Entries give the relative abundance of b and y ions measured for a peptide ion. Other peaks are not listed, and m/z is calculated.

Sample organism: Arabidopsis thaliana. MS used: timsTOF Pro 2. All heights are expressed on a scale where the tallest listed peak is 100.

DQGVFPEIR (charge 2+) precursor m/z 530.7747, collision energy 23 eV
m=244.093;h=97 = b2
m=301.114;h=98 = b3
m=400.183;h=93 = b4
m=514.298;h=100 = y4
m=547.251;h=96 = b5
m=661.367;h=90 = y5
m=760.435;h=50 = y6
m=817.457;h=50 = y7

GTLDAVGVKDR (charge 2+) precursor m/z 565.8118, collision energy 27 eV
m=290.146;h=70 = y2
m=418.241;h=48 = y3
m=458.225;h=100 = b5
m=517.309;h=69 = y4
m=557.293;h=64 = b6
m=574.331;h=65 = y5
m=673.399;h=73 = y6
m=713.383;h=36 = b8
m=744.436;h=86 = y7
m=859.463;h=27 = y8
m=956.505;h=36 = b10
m=972.547;h=20 = y9

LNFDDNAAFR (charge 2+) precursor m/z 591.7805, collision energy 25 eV
m=393.224;h=56 = y3
m=578.305;h=45 = y5
m=605.257;h=46 = b5
m=693.331;h=34 = y6
m=808.358;h=100 = y7
m=861.374;h=49 = b8
m=955.427;h=24 = y8
m=1069.470;h=21 = y9

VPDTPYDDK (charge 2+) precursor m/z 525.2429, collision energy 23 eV
m=637.283;h=100 = y5
m=738.330;h=68 = y6
m=788.346;h=71 = b7
m=853.357;h=61 = y7
m=950.410;h=31 = y8

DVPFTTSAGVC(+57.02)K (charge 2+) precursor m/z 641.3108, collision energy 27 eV
m=534.270;h=81 = y5
m=621.302;h=64 = y6
m=722.350;h=76 = y7
m=823.398;h=100 = y8
m=970.466;h=96 = y9
m=1067.519;h=45 = y10

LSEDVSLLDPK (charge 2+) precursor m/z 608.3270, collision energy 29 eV
m=244.166;h=31 = y2
m=472.277;h=100 = y4
m=544.261;h=83 = b5
m=585.361;h=77 = y5
m=672.393;h=56 = y6
m=771.461;h=41 = y7
m=886.488;h=58 = y8
m=1015.531;h=8 = y9
m=1102.563;h=61 = y10

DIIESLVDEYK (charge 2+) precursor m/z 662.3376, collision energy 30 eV
m=342.202;h=53 = b3
m=554.246;h=38 = y4
m=653.314;h=52 = y5
m=766.398;h=70 = y6
m=853.430;h=100 = y7
m=982.473;h=37 = y8
m=1095.557;h=42 = y9